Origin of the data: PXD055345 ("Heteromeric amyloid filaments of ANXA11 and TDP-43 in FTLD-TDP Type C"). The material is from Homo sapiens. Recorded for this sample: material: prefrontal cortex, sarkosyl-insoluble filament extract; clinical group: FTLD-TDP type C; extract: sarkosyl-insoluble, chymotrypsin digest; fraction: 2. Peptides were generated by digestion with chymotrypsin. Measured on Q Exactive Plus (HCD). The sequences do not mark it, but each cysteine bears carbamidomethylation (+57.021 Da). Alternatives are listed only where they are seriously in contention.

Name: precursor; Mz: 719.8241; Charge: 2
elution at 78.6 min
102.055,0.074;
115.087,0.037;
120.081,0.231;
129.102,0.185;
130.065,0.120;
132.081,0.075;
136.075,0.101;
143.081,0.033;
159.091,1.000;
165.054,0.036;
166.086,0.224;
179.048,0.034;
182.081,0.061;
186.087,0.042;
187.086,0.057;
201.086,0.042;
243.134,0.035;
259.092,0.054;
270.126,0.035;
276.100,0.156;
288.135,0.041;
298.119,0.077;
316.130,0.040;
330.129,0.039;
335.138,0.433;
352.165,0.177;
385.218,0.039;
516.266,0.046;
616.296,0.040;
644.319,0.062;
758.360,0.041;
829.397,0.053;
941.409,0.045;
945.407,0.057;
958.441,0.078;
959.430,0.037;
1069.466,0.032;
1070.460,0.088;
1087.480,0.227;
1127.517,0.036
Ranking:
#1 AAKNMQNAEEWF, 99%
Chemical formula: C63H91N17O20S; Mass error: -0.7 ppm; Bonds covered: 8 of 11; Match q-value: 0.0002; Protein's organism: Homo sapiens; Measured neutral mass: 1437.634 Da; Order not fixed by the main ion series: K3-N4, M5-Q6
Annotation:
102.06 imm. E
115.09 a2+
120.08 imm. F
143.08 b2+
159.09 imm. W
166.09 y1+
186.09 int NA
201.09 int AE
259.09 int EE
288.14 int EW-CO
298.12 int EW-H2O
316.13 int EW
330.13 int AEE
352.17 y2+
385.22 b4+
644.32 b6+
758.36 b7+
829.40 b8+
941.41 b9-NH3+
958.44 b9+
1069.47 b10-H2O+
1070.46 b10-NH3+
1087.48 b10+